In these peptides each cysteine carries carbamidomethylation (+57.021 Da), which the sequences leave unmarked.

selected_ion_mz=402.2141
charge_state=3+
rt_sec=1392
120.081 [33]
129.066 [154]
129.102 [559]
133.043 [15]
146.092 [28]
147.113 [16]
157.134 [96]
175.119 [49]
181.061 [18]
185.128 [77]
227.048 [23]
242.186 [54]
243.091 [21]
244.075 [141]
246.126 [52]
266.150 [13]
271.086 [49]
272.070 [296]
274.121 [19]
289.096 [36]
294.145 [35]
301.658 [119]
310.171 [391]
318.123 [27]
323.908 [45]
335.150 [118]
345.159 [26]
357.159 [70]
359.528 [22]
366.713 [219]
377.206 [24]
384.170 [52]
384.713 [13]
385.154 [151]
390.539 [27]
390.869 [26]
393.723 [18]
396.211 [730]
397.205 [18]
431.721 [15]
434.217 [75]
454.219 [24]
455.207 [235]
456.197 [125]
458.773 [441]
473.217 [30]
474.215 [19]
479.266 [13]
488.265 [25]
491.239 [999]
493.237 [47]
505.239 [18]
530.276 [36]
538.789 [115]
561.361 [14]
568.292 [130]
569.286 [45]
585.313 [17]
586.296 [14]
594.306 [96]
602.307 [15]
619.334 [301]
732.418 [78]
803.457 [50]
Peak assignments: 133.043 imm C(cam); 157.134 int(IA-CO); 175.119 y1+; 185.128 int(IA); 242.186 int(LK); 246.126 y4++; 271.086 b2-H2O+; 272.070 b2-NH3+; 274.121 int(CI); 289.096 b2+; 301.658 y5-NH3++; 310.171 y5++; 318.123 y2-NH3+; 335.150 y2+; 345.159 int(CIA); 359.528 y9+++; 366.713 y6++; 377.206 b7-H2O++; 384.170 b3-H2O+; 385.154 b3-NH3+; 396.211 precursor-H2O+++; 434.217 y3+; 455.207 b4-H2O+; 458.773 y8++; 473.217 b4+; 474.215 y4-NH3+; 491.239 y4+; 530.276 y9-NH3++; 538.789 y9++; 568.292 b5-H2O+; 586.296 b5+; 602.307 y5-NH3+; 619.334 y5+; 732.418 y6+; 803.457 y7+
Peptide matches:
- QCIALKGVCR - very strong
Modified residues: only the fixed ones | Calculated mass: 1203.6216 Da | Precursor error: -1.0 ppm | Precursor neutral mass: 1203.620 Da | Stretches of unproven order: none

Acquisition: Fragmented by HCD. Origin: chemical peptide synthesis.